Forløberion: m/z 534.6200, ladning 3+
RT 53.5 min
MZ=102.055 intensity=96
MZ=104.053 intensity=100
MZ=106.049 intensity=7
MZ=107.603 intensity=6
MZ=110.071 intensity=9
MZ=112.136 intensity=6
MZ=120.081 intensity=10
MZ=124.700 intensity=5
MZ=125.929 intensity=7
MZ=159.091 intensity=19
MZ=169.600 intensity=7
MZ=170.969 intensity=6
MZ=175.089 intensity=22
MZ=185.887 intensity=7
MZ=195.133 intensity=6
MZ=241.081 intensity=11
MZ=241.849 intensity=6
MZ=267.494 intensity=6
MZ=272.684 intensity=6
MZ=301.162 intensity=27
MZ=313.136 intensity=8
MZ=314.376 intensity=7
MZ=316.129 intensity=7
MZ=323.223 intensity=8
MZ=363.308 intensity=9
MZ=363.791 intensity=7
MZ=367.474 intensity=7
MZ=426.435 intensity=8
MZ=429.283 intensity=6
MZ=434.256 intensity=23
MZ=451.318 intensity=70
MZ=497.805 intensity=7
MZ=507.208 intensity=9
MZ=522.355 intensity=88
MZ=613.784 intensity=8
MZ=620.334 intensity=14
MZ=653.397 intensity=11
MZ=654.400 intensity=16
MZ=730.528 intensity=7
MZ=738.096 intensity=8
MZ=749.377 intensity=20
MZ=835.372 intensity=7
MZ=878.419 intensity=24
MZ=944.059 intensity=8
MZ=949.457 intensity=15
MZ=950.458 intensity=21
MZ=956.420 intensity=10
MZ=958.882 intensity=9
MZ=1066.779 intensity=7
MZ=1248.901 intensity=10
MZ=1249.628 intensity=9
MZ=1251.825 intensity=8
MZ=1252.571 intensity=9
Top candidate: (tmtpro)-EWEEAMAK(tmtpro), probability 99%
Modifications: a TMTpro tag on the N-terminus and a TMTpro tag on K8
Calculated mass: 1600.8416 Da
Bonds covered: 7 of 7
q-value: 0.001
Protein match: LIM domain only protein 7 (LMO7, Q8WWI1)
Protein positions: 1103-1110
Taxon: Homo sapiens
Measured neutral mass: 1600.838 Da
Stretches of unproven order: none
Peak assignments: 102.055 is Imm-E; 104.053 is Imm-M; 159.091 is Imm-W; 316.129 is internal-WE; 434.256 is b1; 451.318 is y1; 522.355 is y2; 620.334 is b2; 653.397 is y3; 749.377 is b3; 878.419 is b4; 949.457 is b5

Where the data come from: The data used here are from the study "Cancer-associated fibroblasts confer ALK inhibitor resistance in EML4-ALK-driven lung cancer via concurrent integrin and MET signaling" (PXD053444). Organism: Homo sapiens. Sample conditions: run type: fraction series; extract: whole proteome (no phospho-enrichment); tmt channels: vehicle (DMSO) or ALK inhibitor (AL1), monoculture or coculture with fibroblasts, 4 replicates each; fraction: 11. Cleaved with trypsin. The instrument in this experiment was Q Exactive; ions were fragmented by HCD.